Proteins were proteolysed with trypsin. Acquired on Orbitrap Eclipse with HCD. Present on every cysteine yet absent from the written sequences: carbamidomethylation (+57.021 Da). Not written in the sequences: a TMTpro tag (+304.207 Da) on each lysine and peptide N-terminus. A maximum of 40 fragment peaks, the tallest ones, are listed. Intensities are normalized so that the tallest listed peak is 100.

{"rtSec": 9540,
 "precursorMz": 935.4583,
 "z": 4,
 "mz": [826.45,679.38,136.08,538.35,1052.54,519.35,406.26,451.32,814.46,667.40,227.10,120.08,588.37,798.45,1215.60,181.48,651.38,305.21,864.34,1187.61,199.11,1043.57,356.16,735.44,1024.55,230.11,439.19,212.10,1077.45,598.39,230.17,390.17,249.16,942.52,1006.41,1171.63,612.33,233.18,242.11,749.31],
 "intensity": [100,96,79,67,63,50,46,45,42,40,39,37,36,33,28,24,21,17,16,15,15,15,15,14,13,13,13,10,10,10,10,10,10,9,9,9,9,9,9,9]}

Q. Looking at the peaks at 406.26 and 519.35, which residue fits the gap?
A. The interval measures 113.09 and matches leucine or isoleucine (L/I), residue mass 113.08.

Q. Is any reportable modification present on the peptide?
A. No, nothing to report.

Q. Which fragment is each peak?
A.
* 120.08 = immonium F
* 136.08 = immonium Y
* 199.11 = internal PE-CO
* 212.10 = internal QT-H2O
* 227.10 = internal PE
* 230.11 = internal QT
* 242.11 = internal PGS
* 305.21 = cleaved tag
* 356.16 = internal PGSN
* 390.17 = internal PEY
* 406.26 = b1
* 451.32 = y1
* 519.35 = b2
* 538.35 = y2
* 651.38 = a3
* 667.40 = y3
* 679.38 = b3
* 798.45 = a4
* 814.46 = y4
* 826.45 = b4
* 942.52 = y5
* 1024.55 = a6
* 1043.57 = y6
* 1052.54 = b6
* 1171.63 = y7
* 1187.61 = a7
* 1215.60 = b7

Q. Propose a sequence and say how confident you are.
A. TICFPEYPGSNTYEDAAAYIQTQFESK
Probability: 0.99